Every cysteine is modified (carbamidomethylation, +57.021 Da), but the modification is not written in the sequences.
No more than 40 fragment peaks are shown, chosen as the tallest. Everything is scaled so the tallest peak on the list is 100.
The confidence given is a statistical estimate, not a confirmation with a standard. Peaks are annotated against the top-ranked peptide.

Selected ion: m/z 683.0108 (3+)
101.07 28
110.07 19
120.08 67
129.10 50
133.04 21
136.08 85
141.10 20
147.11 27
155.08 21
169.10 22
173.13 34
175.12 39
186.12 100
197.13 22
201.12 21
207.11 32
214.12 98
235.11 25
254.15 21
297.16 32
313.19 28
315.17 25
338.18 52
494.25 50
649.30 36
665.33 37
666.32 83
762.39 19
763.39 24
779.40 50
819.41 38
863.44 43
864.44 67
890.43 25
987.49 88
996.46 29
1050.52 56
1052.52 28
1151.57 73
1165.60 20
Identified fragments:
y1 +K	147.11
y8	890.43
y9 +P	987.49
y9^2+	494.25
b2 +VN	214.12
b3 +V	313.19
y1-H2O	129.10
a2	186.12
immonium Q	101.07
immonium F	120.08
immonium Y	136.08
Best candidate: VNVEVDYIQPPNQGFAEK - probable, 90%
PTMs: none
Formula: C92H139N23O30
Monoisotopic mass: 2046.0058 Da
Precursor error: +2.3 ppm
Share of listed intensity explained: 39%
Backbone bonds with an ion: 5 of 17
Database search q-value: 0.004
Source protein: Staphylococcal nuclease domain-containing protein 1 (DPMN_051193, A0A9D4CJC2)
Residues: 418-435
Neutral mass: 2046.011 Da
Order not fixed by the main ion series: V1-N2, E4-Q9, P11-E17
Apparently also in the isolation window: NVTWTLSNLCR (2+), giving y1 175.12, b3 315.17, y5 649.30, y6 762.39, y7 863.44

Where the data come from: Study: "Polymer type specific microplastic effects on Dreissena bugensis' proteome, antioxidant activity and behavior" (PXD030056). Derived from Dreissena rostriformis bugensis. Recorded for this sample: material: digestive gland. The protease used was trypsin. These spectra were measured on Q Exactive HF-X.